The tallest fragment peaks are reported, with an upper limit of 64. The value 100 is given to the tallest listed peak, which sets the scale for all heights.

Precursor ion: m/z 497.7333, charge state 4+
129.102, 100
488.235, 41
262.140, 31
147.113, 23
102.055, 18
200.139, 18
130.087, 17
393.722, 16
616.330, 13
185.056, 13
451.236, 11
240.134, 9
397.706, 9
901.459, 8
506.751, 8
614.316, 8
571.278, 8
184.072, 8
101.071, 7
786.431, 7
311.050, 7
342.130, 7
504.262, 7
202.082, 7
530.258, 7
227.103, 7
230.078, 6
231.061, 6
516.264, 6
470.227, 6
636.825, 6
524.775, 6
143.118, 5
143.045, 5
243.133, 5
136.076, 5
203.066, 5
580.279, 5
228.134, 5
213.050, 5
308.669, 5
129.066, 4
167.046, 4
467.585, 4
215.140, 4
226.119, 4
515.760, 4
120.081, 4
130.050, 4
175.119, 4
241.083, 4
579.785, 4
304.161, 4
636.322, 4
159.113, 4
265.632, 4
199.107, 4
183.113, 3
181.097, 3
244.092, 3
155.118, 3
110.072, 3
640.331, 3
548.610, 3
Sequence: NDDDQKIEQ[Deamidated]DGIKPEDK 80% / NDDDQ[Deamidated]KIEQDGIKPEDK 10% / N[Deamidated]DDDQKIEQDGIKPEDK 10%
Localization is not certain.
Protein's organism: Homo sapiens
Measured neutral mass: 1986.904 Da
What each peak is for the first candidate: 147.113 [y1], 262.140 [y2], 488.235 [y4], 616.330 [y5], 308.669 [y5++], 786.431 [y7], 393.722 [y7++], 901.459 [y8], 451.236 [y8++], 515.760 [y9++], 580.279 [y10++], 636.825 [y11++], 467.585 [y12+++], 548.610 [y14+++], 230.078 [b2], 129.102 [y1-H2O], 130.087 [y1-NH3], 470.227 [y4-H2O], 506.751 [y9-H2O++], 571.278 [y10-H2O++], 213.050 [b2-NH3], 202.082 [a2], 199.107 [int PE-CO], 203.066 [int DD-CO], 215.140 [int IE-CO], 227.103 [int PE], 231.061 [int DD], 243.133 [int IE], 244.092 [int DQ], 342.130 [int PED], 101.071 [imm. Q], 102.055 [imm. E]

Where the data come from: Material from Homo sapiens was analysed. Conditions of this sample: run type: fraction series; material: post-mortem brain tissue; clinical group: dementia; fraction: ERLIC fraction 18. Digestion: trypsin. Fragmentation was carried out by HCD.